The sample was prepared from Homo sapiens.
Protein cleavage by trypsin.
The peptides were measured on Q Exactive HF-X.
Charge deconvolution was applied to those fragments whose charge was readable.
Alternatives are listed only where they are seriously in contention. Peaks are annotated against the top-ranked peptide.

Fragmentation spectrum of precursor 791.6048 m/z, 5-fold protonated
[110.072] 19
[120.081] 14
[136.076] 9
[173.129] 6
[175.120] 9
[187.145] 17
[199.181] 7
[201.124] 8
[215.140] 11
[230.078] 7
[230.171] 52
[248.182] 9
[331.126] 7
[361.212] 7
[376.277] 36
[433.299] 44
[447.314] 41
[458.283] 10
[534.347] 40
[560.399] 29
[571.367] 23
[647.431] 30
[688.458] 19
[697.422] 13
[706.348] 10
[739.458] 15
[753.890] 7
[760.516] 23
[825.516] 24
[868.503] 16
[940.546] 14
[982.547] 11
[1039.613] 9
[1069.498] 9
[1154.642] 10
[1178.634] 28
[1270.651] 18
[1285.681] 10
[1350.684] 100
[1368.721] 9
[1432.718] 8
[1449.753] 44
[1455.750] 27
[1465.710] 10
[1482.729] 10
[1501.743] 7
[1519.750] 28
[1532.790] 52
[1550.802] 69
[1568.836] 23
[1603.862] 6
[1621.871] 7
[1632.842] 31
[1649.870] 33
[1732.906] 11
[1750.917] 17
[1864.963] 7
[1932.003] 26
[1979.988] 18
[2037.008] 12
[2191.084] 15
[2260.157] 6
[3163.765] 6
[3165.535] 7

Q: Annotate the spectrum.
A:
376.28: y1 +K[TMT6plex]
447.31: y2 +A
560.40: y3 +I
688.46: y4 +Q
825.52: y5 +H
940.55: y6 +D
1039.61: y7 +V
1154.64: y8 +D
1285.68: y9 +M
1432.72: y10 +M[Oxidation]
1519.75: y11 +S
1632.84: y12 +L
361.21: b1 +[TMT6plex]-M
706.35: b4 +MVD
1178.63: b6 +K[TMT6plex]D
1350.68: b8 +GD
1449.75: b9 +V
1550.80: b10 +T
1649.87: b11 +V
1750.92: b12 +T
1864.96: b13 +N
1979.99: b14 +D
2037.01: b15 +G
1368.72: y10-64
1455.75: y11-64
1501.74: y11-18
1568.84: y12-64
1532.79: b10-18
1732.91: b12-18
2191.08: b17-18
1621.87: a11
173.13: int. VT-28
187.15: int. TI-28
201.12: int. VT
215.14: int. TI
230.08: int. ND
331.13: int. TND
110.07: H immonium
230.17: whole tag

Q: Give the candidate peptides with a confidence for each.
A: [TMT6plex]-MMVDK[TMT6plex]DGDVTVTNDGATILSM[Oxidation]MDVDHQIAK[TMT6plex]
P(correct): 85%
Alternatives: [TMT6plex]-MMVDK[TMT6plex]DGDVTVTNDGATILSMM[Oxidation]DVDHQIAK[TMT6plex] 15%
Positional isomers that this scan does not fully resolve.

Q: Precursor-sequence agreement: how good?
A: The expected m/z is 791.6045, making the error +0.3 ppm.

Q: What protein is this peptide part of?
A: T-complex protein 1 subunit epsilon (CCT5, P48643), residues 60 to 89.

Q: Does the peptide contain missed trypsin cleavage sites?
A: 1; cleavage was missed after K5.